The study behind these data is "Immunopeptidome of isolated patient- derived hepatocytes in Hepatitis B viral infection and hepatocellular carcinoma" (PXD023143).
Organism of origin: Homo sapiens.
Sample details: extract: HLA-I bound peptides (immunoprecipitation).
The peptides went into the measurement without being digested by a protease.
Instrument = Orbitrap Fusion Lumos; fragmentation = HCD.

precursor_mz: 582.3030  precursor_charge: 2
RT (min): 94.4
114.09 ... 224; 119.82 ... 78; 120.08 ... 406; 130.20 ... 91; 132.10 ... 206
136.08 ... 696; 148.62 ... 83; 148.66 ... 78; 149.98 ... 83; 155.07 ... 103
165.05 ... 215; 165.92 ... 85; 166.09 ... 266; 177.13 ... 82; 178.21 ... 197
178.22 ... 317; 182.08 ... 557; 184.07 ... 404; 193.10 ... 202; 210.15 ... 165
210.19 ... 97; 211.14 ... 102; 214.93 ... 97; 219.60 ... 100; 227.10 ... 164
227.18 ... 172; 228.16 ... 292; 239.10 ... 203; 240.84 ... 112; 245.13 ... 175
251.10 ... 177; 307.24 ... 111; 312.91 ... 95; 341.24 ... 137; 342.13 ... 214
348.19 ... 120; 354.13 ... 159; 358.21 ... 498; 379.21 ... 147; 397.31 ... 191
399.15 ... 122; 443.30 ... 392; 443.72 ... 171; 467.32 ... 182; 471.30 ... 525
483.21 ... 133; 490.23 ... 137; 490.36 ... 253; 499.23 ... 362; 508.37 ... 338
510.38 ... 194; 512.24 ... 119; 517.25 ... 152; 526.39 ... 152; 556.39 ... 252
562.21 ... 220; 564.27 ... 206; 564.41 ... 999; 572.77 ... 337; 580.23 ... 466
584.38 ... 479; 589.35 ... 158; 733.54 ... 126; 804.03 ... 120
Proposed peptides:
* LPFLLPEDGY: confident, 99%
Error: +0.4 ppm | Backbone bonds with an ion: 7 of 9 | Organism: Homo sapiens | Measured neutral mass: 1162.591 Da | Order taken from the database: L1-P2, P6-E7
Ions assigned: 120.08 [immonium F], 136.08 [immonium Y], 182.08 [y1], 211.14 [b2], 239.10 [y2], 342.13 [int. PED], 354.13 [y3], 358.21 [b3], 399.15 [int. PEDG], 443.30 [a4], 471.30 [b4], 556.39 [a5], 562.21 [y5-H2O], 580.23 [y5], 584.38 [b5]